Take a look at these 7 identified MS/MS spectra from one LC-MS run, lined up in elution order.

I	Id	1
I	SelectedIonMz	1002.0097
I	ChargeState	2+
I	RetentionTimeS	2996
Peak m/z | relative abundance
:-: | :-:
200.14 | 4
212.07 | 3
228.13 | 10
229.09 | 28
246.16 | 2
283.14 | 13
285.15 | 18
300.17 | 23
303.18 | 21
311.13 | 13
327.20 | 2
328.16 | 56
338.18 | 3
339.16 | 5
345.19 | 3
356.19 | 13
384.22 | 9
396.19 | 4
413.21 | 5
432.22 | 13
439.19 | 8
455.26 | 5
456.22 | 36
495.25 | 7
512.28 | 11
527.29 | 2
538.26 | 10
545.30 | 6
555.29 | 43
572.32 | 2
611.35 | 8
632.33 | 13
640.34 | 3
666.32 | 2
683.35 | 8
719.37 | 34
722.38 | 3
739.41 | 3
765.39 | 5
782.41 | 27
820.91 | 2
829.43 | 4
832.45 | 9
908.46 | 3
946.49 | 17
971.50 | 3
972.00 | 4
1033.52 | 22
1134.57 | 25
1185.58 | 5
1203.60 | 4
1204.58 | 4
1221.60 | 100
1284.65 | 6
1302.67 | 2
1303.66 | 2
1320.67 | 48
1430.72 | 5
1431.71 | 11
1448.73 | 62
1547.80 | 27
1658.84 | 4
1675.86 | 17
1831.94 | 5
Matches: {"[Carbamyl]-QGVQVQVSTSNISSLEGAR": "99%"}
Modifications: carbamylation on the N-terminus; Backbone bonds with an ion: 17 of 18; Measured neutral mass: 2002.005 Da
Interpreted peaks: 200.14 (internal VQ-CO) | 212.07 (b(2)-NH3) | 228.13 (internal VQ) | 229.09 (b(2)) | 246.16 (y(2)) | 285.15 (internal GVQ) | 300.17 (a(3)) | 303.18 (y(3)) | 311.13 (b(3)-NH3) | 327.20 (internal VQV) | 328.16 (b(3)) | 356.19 (internal QVQ) | 384.22 (internal GVQV) | 432.22 (y(4)) | 439.19 (b(4)-NH3) | 455.26 (internal VQVQ) | 456.22 (b(4)) | 527.29 (y(5)-H2O) | 538.26 (b(5)-NH3) | 545.30 (y(5)) | 555.29 (b(5)) | 632.33 (y(6)) | 666.32 (b(6)-NH3) | 683.35 (b(6)) | 719.37 (y(7)) | 765.39 (b(7)-NH3) | 782.41 (b(7)) | 829.43 (y(16)-H2O++) | 832.45 (y(8)) | 946.49 (y(9)) | 1033.52 (y(10)) | 1134.57 (y(11)) | 1203.60 (y(12)-H2O) | 1204.58 (y(12)-NH3) | 1221.60 (y(12)) | 1284.65 (b(12)) | 1302.67 (y(13)-H2O) | 1320.67 (y(13)) | 1430.72 (y(14)-H2O) | 1431.71 (y(14)-NH3) | 1448.73 (y(14)) | 1547.80 (y(15)) | 1658.84 (y(16)-NH3) | 1675.86 (y(16)) | 1831.94 (y(18))

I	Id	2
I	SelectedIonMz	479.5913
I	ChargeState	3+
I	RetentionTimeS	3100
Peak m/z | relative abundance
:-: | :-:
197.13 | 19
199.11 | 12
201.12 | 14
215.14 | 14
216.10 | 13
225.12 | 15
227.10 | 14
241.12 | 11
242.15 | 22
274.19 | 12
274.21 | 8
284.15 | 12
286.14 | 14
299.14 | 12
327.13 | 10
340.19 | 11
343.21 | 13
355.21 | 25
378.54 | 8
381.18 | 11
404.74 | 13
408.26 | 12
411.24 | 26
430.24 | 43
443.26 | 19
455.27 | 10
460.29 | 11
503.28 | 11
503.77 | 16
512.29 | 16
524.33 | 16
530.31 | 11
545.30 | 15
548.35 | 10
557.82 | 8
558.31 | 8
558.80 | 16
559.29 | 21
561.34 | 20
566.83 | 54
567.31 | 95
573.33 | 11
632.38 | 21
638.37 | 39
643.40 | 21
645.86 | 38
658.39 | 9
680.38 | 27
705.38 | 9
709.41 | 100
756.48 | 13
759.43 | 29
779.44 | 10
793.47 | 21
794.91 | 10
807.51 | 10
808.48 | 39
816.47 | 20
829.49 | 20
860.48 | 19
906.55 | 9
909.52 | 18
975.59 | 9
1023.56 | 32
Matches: {"[Carbamyl]-ELQNTVANLHVR": "99%"}
Modifications: carbamylation on the N-terminus; Backbone bonds with an ion: 9 of 11; Measured neutral mass: 1435.752 Da
Interpreted peaks: 274.19 (y(2)) | 286.14 (b(2)) | 355.21 (y(6)++) | 404.74 (y(7)++) | 411.24 (y(3)) | 455.27 (y(8)++) | 503.28 (y(9)-H2O++) | 503.77 (y(9)-NH3++) | 512.29 (y(9)++) | 524.33 (y(4)) | 567.31 (y(10)-H2O++) | 638.37 (y(5)) | 709.41 (y(6)) | 808.48 (y(7)) | 909.52 (y(8)) | 1023.56 (y(9))

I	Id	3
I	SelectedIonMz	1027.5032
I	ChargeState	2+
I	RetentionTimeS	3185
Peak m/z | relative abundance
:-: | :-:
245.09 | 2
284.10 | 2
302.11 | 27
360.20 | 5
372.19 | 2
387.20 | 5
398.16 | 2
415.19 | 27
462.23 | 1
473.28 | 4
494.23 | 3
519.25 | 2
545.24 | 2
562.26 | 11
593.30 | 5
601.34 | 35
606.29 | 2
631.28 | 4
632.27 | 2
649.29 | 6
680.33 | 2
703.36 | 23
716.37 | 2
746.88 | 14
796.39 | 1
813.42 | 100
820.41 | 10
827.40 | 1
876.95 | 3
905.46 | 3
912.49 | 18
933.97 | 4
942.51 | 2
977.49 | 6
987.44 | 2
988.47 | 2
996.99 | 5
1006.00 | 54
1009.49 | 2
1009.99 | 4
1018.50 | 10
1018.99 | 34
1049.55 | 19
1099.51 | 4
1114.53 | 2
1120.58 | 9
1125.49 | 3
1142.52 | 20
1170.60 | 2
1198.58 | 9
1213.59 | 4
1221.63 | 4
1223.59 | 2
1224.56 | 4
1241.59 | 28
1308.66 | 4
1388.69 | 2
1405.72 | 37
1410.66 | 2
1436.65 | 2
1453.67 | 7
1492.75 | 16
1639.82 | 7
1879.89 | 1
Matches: {"[Carbamyl]-GSGGLFSPSTAHVPDGALGQR": "99%"}
Modifications: carbamylation on the N-terminus; Backbone bonds with an ion: 18 of 20; Measured neutral mass: 2052.992 Da
Interpreted peaks: 245.09 (b(3)) | 284.10 (b(4)-H2O) | 302.11 (b(4)) | 360.20 (y(3)) | 387.20 (a(5)) | 415.19 (b(5)) | 473.28 (y(4)) | 494.23 (internal PSTAH) | 562.26 (b(6)) | 593.30 (internal PSTAHV) | 601.34 (y(6)) | 631.28 (b(7)-H2O) | 649.29 (b(7)) | 703.36 (y(14)++) | 716.37 (y(7)) | 746.88 (y(15)++) | 796.39 (y(8)-NH3) | 813.42 (y(8)) | 820.41 (y(16)++) | 876.95 (y(17)++) | 905.46 (y(18)++) | 912.49 (y(9)) | 933.97 (y(19)++) | 977.49 (y(20)++) | 987.44 (b(11)-H2O) | 1018.50 (prec-H2O++) | 1018.99 (prec-NH3++) | 1049.55 (y(10)) | 1114.53 (a(12)) | 1120.58 (y(11)) | 1142.52 (b(12)) | 1213.59 (a(13)) | 1221.63 (y(12)) | 1223.59 (b(13)-H2O) | 1241.59 (b(13)) | 1308.66 (y(13)) | 1388.69 (y(14)-NH3) | 1405.72 (y(14)) | 1453.67 (b(15)) | 1492.75 (y(15)) | 1639.82 (y(16)) | 1879.89 (b(20))

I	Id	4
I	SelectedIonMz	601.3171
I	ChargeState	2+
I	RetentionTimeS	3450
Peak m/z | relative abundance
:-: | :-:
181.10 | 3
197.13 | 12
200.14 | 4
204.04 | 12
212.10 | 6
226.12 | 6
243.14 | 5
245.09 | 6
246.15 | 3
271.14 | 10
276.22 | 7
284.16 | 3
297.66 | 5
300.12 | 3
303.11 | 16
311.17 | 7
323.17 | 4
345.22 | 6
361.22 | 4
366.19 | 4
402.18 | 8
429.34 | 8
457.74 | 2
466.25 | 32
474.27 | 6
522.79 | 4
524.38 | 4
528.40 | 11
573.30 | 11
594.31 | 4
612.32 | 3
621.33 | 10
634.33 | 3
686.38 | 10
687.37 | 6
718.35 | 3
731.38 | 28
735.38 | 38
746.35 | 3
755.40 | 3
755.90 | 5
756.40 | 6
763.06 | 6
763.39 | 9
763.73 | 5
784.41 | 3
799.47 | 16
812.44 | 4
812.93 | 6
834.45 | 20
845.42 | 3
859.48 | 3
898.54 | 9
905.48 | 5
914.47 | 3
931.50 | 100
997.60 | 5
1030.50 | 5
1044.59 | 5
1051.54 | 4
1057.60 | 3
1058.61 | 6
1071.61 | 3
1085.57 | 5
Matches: {"[Carbamyl]-NLPVNFEVAR": "99%"}
Modifications: carbamylation on the N-terminus; Backbone bonds with an ion: 8 of 9; Measured neutral mass: 1200.620 Da
Interpreted peaks: 197.13 (internal PV) | 243.14 (a(2)) | 246.15 (y(2)) | 271.14 (b(2)) | 311.17 (y(5)++) | 345.22 (y(3)) | 457.74 (y(8)-NH3++) | 466.25 (y(8)++) | 474.27 (y(4)) | 522.79 (y(9)++) | 621.33 (y(5)) | 718.35 (y(6)-NH3) | 735.38 (y(6)) | 834.45 (y(7)) | 914.47 (y(8)-NH3) | 931.50 (y(8)) | 1044.59 (y(9))

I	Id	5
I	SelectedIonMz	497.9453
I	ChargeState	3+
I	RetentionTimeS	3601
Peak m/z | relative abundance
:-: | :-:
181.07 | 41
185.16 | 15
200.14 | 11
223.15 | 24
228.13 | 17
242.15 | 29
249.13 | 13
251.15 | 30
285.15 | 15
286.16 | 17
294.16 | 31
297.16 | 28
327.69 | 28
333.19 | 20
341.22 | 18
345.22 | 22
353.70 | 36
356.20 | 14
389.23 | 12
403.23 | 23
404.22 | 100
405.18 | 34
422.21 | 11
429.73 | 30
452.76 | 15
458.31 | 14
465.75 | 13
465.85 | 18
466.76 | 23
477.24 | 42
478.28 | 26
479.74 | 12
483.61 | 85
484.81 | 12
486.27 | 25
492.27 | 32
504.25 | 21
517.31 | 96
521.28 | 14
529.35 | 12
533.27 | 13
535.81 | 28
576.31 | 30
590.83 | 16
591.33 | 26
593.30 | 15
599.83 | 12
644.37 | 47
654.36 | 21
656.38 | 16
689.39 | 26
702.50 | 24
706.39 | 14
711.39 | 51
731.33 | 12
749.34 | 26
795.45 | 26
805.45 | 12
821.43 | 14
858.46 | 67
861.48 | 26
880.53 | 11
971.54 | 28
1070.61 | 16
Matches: {"[Carbamyl]-HLQVIFGHLAASR": "99%"}
Modifications: carbamylation on the N-terminus; Backbone bonds with an ion: 10 of 12; Measured neutral mass: 1490.814 Da
Interpreted peaks: 181.07 (b(1)) | 200.14 (internal QV-CO) | 223.15 (internal HL-CO) | 228.13 (internal QV) | 242.15 (internal LQ) | 251.15 (internal HL) | 294.16 (b(2)) | 327.69 (y(6)++) | 333.19 (y(3)) | 341.22 (internal LQV) | 356.20 (y(7)++) | 404.22 (y(4)) | 422.21 (b(3)) | 429.73 (y(8)++) | 479.74 (b(8)-NH3++) | 486.27 (y(9)++) | 492.27 (prec-NH3+++) | 504.25 (b(4)-NH3) | 517.31 (y(5)) | 521.28 (b(4)) | 535.81 (y(10)++) | 590.83 (y(11)-H2O++) | 591.33 (y(11)-NH3++) | 599.83 (y(11)++) | 654.36 (y(6)) | 656.38 (y(12)++) | 711.39 (y(7)) | 821.43 (b(7)-NH3) | 858.46 (y(8)) | 971.54 (y(9)) | 1070.61 (y(10))

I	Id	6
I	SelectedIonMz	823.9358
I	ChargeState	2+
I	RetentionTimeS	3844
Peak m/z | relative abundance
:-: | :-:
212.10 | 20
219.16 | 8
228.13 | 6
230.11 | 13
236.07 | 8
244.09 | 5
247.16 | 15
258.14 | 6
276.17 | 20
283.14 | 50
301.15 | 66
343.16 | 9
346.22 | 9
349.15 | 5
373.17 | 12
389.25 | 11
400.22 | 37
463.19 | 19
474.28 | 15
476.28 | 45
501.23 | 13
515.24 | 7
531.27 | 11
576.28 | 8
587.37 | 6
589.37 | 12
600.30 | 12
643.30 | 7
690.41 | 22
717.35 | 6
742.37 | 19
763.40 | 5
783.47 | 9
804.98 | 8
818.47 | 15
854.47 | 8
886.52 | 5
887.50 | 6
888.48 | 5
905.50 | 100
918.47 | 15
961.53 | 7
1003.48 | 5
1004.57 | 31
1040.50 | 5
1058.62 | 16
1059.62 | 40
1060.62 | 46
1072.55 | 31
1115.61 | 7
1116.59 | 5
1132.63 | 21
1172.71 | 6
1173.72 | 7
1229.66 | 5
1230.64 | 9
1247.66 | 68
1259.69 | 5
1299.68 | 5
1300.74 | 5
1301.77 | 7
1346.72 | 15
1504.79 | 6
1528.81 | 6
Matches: {"[Carbamyl]-VSAVDQVSQTISLTR": "99%"}
Modifications: carbamylation on the N-terminus; Backbone bonds with an ion: 13 of 14; Measured neutral mass: 1645.857 Da
Interpreted peaks: 212.10 (b(2)-H2O) | 228.13 (internal QV) | 230.11 (b(2)) | 244.09 (internal DQ) | 258.14 (internal SAV) | 276.17 (y(2)) | 283.14 (b(3)-H2O) | 301.15 (b(3)) | 343.16 (internal VDQ) | 373.17 (internal SAVD) | 389.25 (y(3)) | 400.22 (b(4)) | 476.28 (y(4)) | 515.24 (b(5)) | 589.37 (y(5)) | 643.30 (b(6)) | 690.41 (y(6)) | 742.37 (b(7)) | 818.47 (y(7)) | 887.50 (y(8)-H2O) | 888.48 (y(8)-NH3) | 905.50 (y(8)) | 1004.57 (y(9)) | 1040.50 (b(10)-H2O) | 1115.61 (y(10)-NH3) | 1132.63 (y(10)) | 1229.66 (y(11)-H2O) | 1230.64 (y(11)-NH3) | 1247.66 (y(11)) | 1346.72 (y(12)) | 1504.79 (y(14))

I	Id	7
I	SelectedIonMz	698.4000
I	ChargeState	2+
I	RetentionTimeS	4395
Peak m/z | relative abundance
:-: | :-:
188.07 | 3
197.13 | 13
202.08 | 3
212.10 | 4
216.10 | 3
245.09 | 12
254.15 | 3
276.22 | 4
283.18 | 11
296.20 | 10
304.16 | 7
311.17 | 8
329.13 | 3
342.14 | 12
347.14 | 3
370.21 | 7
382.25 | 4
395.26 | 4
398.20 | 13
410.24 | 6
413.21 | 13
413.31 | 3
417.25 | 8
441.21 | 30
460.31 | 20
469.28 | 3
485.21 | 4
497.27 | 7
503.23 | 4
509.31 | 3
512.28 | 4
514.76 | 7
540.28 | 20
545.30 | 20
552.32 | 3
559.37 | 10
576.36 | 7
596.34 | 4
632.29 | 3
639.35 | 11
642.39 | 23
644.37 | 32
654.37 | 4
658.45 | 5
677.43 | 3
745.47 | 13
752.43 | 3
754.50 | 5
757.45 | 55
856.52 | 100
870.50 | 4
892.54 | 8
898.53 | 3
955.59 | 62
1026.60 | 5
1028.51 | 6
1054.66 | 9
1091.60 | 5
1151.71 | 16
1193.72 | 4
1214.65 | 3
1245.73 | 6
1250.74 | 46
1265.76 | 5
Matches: {"[Carbamyl]-SGGPVVVLVQLER": "99%"}
Modifications: carbamylation on the N-terminus; Backbone bonds with an ion: 11 of 12; Measured neutral mass: 1394.785 Da
Interpreted peaks: 188.07 (b(2)) | 197.13 (internal PV) | 212.10 (internal GGP) | 245.09 (b(3)) | 254.15 (internal GPV) | 296.20 (internal PVV) | 304.16 (y(2)) | 311.17 (internal GGPV) | 342.14 (b(4)) | 395.26 (internal PVVV) | 413.21 (a(5)) | 417.25 (y(3)) | 441.21 (b(5)) | 512.28 (a(6)) | 540.28 (b(6)) | 545.30 (y(4)) | 576.36 (y(10)++) | 639.35 (b(7)) | 644.37 (y(5)) | 752.43 (b(8)) | 757.45 (y(6)) | 856.52 (y(7)) | 955.59 (y(8)) | 1054.66 (y(9)) | 1151.71 (y(10)) | 1265.76 (y(12))

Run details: Sample species: Homo sapiens. Conditions of this sample: strain: BT-474; material: cultured breast cancer cells; extract: full proteome, hydrophilic strong anion exchange fractionation; fraction: 4. enzyme=trypsin. Precursors were fragmented using HCD.